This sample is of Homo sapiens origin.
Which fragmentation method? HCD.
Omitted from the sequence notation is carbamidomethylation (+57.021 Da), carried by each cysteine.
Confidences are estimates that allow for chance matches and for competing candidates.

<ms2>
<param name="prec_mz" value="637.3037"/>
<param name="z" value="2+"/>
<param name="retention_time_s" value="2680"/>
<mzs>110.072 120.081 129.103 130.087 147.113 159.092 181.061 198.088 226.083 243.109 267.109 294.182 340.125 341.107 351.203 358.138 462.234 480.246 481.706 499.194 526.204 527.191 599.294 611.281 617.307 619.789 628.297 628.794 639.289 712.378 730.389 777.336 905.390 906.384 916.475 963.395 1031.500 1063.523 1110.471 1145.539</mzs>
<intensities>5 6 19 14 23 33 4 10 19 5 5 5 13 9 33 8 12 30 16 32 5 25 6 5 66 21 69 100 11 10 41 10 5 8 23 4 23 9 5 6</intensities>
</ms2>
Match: QNDWLHEGFK (0.99)
Mods: none | Theoretical neutral mass: 1272.5887 Da | Precursor mass error: +3.2 ppm | Intensity explained: 89% | From protein: Guanylate-binding protein 6 (GBP6, Q6ZN66) | Residues: 556-565 | Protein's organism: Homo sapiens | Neutral mass: 1272.593 Da
Interpreted peaks:
110.072,imm(H)
120.081,imm(F)
129.103,y1-H2O
130.087,y1-NH3
147.113,y1
159.092,imm(W)
226.083,b2-NH3
243.109,b2
267.109,int. HE
294.182,y2
340.125,b3-H2O
341.107,b3-NH3
351.203,y3
358.138,b3
462.234,y4-H2O
480.246,y4
481.706,b8-H2O++
526.204,b4-H2O
527.191,b4-NH3
599.294,y5-H2O
617.307,y5
628.297,p-H2O++
628.794,p-NH3++
639.289,b5-H2O
712.378,y6-H2O
730.389,y6
777.336,b6-NH3
905.390,b7-H2O
906.384,b7-NH3
916.475,y7
963.395,b8-NH3
1031.500,y8
1110.471,b9-NH3
1145.539,y9